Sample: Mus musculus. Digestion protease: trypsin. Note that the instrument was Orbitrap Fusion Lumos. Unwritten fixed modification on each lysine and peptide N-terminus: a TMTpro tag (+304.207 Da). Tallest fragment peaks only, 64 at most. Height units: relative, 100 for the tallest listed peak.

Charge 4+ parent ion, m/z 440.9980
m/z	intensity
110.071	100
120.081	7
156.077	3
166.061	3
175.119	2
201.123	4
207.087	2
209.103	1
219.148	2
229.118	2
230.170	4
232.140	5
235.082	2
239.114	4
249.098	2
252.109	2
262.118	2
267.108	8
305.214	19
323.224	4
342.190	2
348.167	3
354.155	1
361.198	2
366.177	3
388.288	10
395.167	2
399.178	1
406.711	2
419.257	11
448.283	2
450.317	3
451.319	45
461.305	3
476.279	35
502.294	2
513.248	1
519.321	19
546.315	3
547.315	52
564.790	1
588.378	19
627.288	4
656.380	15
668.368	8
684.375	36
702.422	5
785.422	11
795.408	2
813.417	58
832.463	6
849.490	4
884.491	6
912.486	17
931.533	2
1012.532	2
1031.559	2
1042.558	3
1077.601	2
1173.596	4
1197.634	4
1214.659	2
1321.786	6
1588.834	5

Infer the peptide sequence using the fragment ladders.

Precursor m/z 440.9980 at 4+ works out to 1759.963 Da neutral mass.

In the y series, reading runs from the C-terminus and begins at water plus a proton (19.018):
y1 451.319: +432.301 = K(+304.21)
y2 588.378: +137.059 = H
y3 702.422: +114.044 = N
y4 849.490: +147.068 = F
y6 1077.601: +228.111 = possibly D + L/I, or E + V, or M + P (order not shown)
y7 1214.659: +137.058 = H
MH+ exceeds the last y ion by 546.31, corresponding to possibly N + Q, after taking off the terminal +304.21 (order not shown)

b-ion series, N-terminus onward, starting at 1.007 (a proton):
b1 419.257: +418.250 = N with the terminal +304.21
b2 476.279: +57.022 = G
b3 547.315: +71.036 = A
b4 684.375: +137.060 = H
b5 813.417: +129.042 = E
b6 912.486: +99.069 = V
b8 1173.596: +261.110 = possibly F + N (order not shown)
(MH+ - H2O) less the final b ion: 569.36 = possibly H + K(+304.21) (order not shown)

The peptide that matches is NGAHEVFNHK, with a calculated mass of 1759.961 Da.

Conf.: 0.99
Annotated peaks: 110.071 = immonium H | 813.417 = b(5) | 547.315 = b(3) | 451.319 = y(1) | 684.375 = b(4) | 476.279 = b(2) | 519.321 = a(3) | 588.378 = y(2) | 305.214 = whole tag | 912.486 = b(6) | 656.380 = a(4) | 419.257 = b(1) | 785.422 = a(5) | 267.108 = int. HE | 120.081 = immonium F | 832.463 = y(4)-NH3 | 884.491 = a(6) | 702.422 = y(3) | 849.490 = y(4) | 1197.634 = y(7)-NH3 | 1173.596 = b(8) | 201.123 = int. EV-CO | 239.114 = int. HE-CO | 348.167 = int. HEV-H2O | 366.177 = int. HEV | 448.283 = a(2) | 1077.601 = y(6) | 229.118 = int. EV | 249.098 = int. HE-H2O | 1214.659 = y(7) | 395.167 = int. GAHE | 252.109 = int. NH | 931.533 = y(5)-NH3 | 262.118 = int. FN | 795.408 = b(5)-H2O | 513.248 = int. HEVF | 399.178 = int. FNH | 209.103 = int. AH